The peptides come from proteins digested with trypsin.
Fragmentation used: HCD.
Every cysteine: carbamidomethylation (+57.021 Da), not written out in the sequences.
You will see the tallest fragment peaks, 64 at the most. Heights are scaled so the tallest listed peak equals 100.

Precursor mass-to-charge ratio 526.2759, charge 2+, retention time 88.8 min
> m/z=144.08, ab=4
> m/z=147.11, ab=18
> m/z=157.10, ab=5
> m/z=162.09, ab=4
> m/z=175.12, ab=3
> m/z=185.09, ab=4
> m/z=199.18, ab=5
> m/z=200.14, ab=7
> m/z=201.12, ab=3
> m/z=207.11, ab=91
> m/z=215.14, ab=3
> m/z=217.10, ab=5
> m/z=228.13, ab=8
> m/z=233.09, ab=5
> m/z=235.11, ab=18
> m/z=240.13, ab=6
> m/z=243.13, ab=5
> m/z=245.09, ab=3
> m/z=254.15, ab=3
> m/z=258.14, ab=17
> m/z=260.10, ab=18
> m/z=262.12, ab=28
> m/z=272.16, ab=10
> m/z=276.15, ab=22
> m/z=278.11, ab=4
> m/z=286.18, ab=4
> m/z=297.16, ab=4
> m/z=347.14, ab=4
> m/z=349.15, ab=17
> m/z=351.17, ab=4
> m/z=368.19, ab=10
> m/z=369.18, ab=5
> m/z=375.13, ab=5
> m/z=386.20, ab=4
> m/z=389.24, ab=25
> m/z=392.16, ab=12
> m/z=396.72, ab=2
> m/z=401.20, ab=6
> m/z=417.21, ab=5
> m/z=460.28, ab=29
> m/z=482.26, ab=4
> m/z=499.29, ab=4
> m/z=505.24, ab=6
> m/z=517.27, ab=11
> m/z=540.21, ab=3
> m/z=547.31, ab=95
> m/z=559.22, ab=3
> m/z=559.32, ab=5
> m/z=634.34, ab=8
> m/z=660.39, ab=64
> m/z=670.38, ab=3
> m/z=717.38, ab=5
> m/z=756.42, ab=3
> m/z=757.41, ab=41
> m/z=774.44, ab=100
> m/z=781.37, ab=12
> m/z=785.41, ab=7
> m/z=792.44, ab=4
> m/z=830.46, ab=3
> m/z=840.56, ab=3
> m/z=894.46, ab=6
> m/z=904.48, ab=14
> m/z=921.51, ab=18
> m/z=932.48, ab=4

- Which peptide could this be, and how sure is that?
  (+43.01)-SFNLSALEK
Certainty: 0.99

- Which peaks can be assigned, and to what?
  y7 774.44
y5 547.31
y6 660.39
y7-NH3 757.41
y4 460.28
internal-FN 262.12
y3 389.24
y2 276.15
b2-H2O 260.10
y8 921.51
y1 147.11
y2-H2O 258.14
y8-NH3 904.48
b3 392.16
prec-H2O^2 517.27
internal-LSA 272.16
internal-NL 228.13
internal-NL-CO 200.14
b4 505.24
internal-SALE 401.20
b3-NH3 375.13
internal-LE 243.13
internal-NLSA 386.20
b2 278.11
internal-LE-CO 215.14
internal-LSA-H2O 254.15
y7-H2O 756.42
internal-LS 201.12

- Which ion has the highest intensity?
  It is y7 at m/z 774.44: the last 7 residues (NLSALEK), charge 1+.